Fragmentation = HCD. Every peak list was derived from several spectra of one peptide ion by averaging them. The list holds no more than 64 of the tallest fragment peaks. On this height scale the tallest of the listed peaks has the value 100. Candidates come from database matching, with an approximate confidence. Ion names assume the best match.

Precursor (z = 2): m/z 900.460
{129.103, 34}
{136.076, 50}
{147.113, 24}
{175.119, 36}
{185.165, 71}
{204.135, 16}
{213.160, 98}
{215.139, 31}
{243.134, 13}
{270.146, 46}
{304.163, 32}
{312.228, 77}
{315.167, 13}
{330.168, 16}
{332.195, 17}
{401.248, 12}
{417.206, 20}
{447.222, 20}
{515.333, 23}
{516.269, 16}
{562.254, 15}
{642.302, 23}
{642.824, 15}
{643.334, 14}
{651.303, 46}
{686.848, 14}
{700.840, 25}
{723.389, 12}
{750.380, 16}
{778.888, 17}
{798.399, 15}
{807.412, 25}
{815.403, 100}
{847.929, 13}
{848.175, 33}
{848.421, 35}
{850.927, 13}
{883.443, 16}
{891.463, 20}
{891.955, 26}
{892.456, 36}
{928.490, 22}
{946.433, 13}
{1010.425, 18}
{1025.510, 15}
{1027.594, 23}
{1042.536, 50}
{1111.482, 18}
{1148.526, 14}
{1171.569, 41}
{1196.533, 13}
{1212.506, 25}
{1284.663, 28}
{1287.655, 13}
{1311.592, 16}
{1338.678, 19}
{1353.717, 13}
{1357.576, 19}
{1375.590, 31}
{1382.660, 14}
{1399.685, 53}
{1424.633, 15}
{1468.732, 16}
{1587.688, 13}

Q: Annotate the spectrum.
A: 147.11 y(1); 204.14 y(2); 332.20 y(3); 447.22 y(4); 562.25 y(5); 815.40 y(7); 928.49 y(8); 1042.54 y(9); 1171.57 y(10); 1284.66 y(11); 642.82 y(11)++; 1399.69 y(12); 807.41 y(14)++; 850.93 y(15)++; 401.25 b(4); 516.27 b(5); 1353.72 b(12); 1468.73 b(13); 129.10 y(1)-H2O; 315.17 y(3)-NH3; 1025.51 y(9)-NH3; 1382.66 y(12)-NH3; 270.15 b(3)-H2O; 891.46 prec-H2O++; 891.96 prec-NH3++; 330.17 int(TLD); 417.21 int(STLD); 643.33 y(11)++ iso1; 892.46 prec-NH3++ iso1

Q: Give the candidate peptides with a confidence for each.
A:
1. VSTLDLENLPRN[Deamidated]DQGK [confident]

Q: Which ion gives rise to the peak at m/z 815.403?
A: The annotation at m/z 815.403 is y(7), which stands for the last 7 residues (PRNDQGK), charge 1+.

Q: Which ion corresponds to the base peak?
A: m/z 815.403 = y(7); the last 7 residues (PRNDQGK), charge 1+.

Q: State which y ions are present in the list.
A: y1, y2, y3, y4, y5, y7, y8, y9, y10, y11, y12, y14 and y15.

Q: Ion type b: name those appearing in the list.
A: b4, b5, b12 and b13.